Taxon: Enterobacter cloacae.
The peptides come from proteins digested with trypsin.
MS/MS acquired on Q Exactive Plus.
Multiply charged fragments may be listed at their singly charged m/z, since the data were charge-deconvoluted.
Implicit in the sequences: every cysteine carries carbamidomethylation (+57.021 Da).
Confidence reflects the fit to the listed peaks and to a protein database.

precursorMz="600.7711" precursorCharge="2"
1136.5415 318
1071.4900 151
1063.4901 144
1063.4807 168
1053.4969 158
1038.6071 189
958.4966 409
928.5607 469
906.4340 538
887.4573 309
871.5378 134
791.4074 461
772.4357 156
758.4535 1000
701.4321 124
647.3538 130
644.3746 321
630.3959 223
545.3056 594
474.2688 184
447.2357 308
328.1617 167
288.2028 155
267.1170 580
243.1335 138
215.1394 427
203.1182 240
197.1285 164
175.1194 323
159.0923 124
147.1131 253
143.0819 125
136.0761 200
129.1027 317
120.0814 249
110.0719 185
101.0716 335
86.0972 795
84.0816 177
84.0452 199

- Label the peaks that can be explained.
  147.1131 y1, 447.2357 y4, 647.3538 y6, 791.4074 y8, 906.4340 y9, 1053.4969 y10, 129.1027 y1-H2O, 267.1170 a2, 84.0816 immonium K-NH3, 86.0972 immonium L/I, 120.0814 immonium F, 159.0923 immonium W

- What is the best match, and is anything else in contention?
  - M(+15.99)FDGSSIGGWK (firm, 99%)

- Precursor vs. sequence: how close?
  theoretical_mz=600.7713; error=-0.4 ppm.

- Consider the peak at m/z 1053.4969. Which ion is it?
  The ion y10 accounts for m/z 1053.4969: the last 10 residues (FDGSSIGGWK), charge 1+.

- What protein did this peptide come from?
  Glutamine synthetase (TUM16652_00140, A0ABD0BJC3), residues 49 to 59 (shared; other genes: 1).